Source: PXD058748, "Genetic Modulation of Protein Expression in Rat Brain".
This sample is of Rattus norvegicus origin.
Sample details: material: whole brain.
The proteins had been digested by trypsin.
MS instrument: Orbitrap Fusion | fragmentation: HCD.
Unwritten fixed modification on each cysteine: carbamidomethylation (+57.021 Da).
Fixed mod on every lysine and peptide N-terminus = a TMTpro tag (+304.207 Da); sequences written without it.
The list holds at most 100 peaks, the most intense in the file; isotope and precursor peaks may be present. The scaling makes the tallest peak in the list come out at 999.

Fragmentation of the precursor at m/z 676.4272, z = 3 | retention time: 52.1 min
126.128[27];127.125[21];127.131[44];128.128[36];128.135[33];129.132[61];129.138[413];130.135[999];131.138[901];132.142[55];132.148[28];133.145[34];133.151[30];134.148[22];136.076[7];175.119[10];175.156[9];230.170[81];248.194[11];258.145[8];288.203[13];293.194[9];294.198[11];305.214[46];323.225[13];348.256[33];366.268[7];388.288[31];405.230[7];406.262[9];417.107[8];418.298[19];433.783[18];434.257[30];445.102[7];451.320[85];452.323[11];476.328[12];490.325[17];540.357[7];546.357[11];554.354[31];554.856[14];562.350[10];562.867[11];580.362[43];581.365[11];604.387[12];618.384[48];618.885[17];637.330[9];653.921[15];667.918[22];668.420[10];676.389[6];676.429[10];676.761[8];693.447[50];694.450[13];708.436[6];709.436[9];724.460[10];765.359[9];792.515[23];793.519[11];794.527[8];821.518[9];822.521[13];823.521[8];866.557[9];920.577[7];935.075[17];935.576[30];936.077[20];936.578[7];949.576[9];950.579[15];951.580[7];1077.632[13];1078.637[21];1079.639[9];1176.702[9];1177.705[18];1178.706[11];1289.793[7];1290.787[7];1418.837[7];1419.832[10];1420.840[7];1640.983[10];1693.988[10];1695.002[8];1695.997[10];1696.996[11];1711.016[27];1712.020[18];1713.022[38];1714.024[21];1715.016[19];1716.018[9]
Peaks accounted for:
451.320,y1
580.362,y2
693.447,y3
792.515,y4
920.577,y5
434.257,b1
866.557,b2
433.783,b2^2+
490.325,b3^2+
554.354,b4^2+
618.384,b5^2+
667.918,b6^2+
724.460,b7^2+
562.350,y2-H2O
406.262,a1
676.429,precursor^3+
305.214,intact tag
126.128,tag reporter
127.125,tag reporter
127.131,tag reporter
128.128,tag reporter
128.135,tag reporter
129.132,tag reporter
129.138,tag reporter
130.135,tag reporter
131.138,tag reporter
132.142,tag reporter
132.148,tag reporter
133.145,tag reporter
133.151,tag reporter
134.148,tag reporter
452.323,y1 M+1
554.856,b4^2+ M+1
581.365,y2 M+1
618.885,b5^2+ M+1
668.420,b6^2+ M+1
676.761,precursor^3+ M+1
694.450,y3 M+1
793.519,y4 M+1
794.527,y4 M+2
Possible sequences:
1. EKLQQVLEK (prob. 0.99)
Modifications: only the fixed ones
Precursor error: -0.5 ppm
Share of listed intensity explained: 80%
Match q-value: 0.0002
Source protein: Saccharopine dehydrogenase-like oxidoreductase (Sccpdh, Q6AY30)
Species: Rattus norvegicus
Precursor neutral mass: 2026.260 Da
Order taken from the database: none